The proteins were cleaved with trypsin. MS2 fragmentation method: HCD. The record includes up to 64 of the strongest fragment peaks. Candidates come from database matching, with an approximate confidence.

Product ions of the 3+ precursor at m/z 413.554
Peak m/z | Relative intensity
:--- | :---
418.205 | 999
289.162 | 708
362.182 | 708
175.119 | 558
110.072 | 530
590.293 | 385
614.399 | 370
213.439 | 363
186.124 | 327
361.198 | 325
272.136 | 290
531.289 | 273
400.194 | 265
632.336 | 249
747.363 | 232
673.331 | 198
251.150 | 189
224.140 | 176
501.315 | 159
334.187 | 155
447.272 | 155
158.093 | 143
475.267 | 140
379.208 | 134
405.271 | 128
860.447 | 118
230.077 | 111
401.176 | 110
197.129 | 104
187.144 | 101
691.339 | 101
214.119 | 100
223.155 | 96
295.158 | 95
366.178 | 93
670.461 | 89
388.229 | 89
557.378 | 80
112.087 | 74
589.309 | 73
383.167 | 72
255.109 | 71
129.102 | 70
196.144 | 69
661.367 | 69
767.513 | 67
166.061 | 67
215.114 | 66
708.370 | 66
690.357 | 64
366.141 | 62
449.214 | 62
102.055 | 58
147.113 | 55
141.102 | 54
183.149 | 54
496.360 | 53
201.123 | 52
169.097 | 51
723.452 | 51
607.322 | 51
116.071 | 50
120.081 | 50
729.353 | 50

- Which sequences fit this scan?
  1) QLHIDTLENR (almost certain, 99%)

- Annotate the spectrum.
  * 418.205 = y3
* 289.162 = y2
* 362.182 = b3-NH3
* 175.119 = y1
* 110.072 = imm H
* 590.293 = b5-NH3
* 361.198 = b3-H2O
* 272.136 = y2-NH3
* 531.289 = y4
* 400.194 = y3-H2O
* 632.336 = y5
* 747.363 = y6
* 251.150 = int LH
* 224.140 = b2-H2O
* 158.093 = y1-NH3
* 475.267 = b4-NH3
* 379.208 = b3
* 860.447 = y7
* 401.176 = y3-NH3
* 691.339 = b6-NH3
* 223.155 = int LH-CO
* 295.158 = b5-H2O^2
* 366.178 = int HID
* 112.087 = imm R-NH3
* 589.309 = b5-H2O
* 708.370 = b6
* 690.357 = b6-H2O
* 102.055 = imm E
* 607.322 = b5
* 729.353 = y6-H2O

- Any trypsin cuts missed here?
  Missed cleavages: none.

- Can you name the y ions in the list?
  y1, y2, y3, y4, y5, y6 and y7.

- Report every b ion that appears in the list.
  b3, b5 and b6.